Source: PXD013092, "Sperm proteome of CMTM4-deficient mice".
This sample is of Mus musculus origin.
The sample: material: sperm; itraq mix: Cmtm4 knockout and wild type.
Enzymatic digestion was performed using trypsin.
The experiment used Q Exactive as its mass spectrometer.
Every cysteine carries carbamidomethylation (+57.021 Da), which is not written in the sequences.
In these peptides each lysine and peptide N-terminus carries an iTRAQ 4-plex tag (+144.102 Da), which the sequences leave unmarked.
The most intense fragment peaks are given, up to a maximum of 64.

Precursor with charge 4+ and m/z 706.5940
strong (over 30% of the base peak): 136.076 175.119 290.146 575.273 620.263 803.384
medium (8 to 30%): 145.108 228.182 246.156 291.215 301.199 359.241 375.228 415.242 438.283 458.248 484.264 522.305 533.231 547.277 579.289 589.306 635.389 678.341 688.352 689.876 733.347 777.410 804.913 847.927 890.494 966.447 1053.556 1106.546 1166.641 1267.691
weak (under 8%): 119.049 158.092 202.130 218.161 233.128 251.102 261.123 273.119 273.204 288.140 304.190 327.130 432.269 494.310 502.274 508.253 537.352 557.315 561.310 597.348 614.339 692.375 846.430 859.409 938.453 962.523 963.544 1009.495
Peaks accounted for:
- y1 +R, 175.119
- y2 +D, 290.146
- y5 +GAD, 533.231
- y6 +S, 620.263
- y7 +I, 733.347
- y8 +L, 846.430
- y9 +Y, 1009.495
- y10 +P, 1106.546
- y11++ +K, 689.876
- y15++, 847.927
- b1 +G, 202.130
- b2 +V, 301.199
- b3 +N, 415.242
- b4 +C, 575.273
- b5 +I, 688.352
- b6 +D, 803.384
- b7 +Y, 966.447
- b13++, 859.409
- y1-NH3, 158.092
- y2-NH3, 273.119
- a2, 273.204
- a4, 547.277
- a7, 938.453
- int. PY-CO, 233.128
- int. YS, 251.102
- int. PY, 261.123
- int. GGDK, 502.274
- imm. Y, 136.076
- cleaved tag, 145.108
Peptide candidates:
* GVNCIDYYSGGDKPYLISGADDR (prob. 0.99)
Mods: only the fixed ones
Elemental formula: C117[13C]6H187N31[15N]2O41S
Precursor error: +1.6 ppm
Explained intensity: 63%
Bond coverage: 17 of 22
From protein: Coatomer subunit beta' (Copb2, O55029)
Protein positions: 187-209
Residues the ladder does not order: S9-D12, G19-D21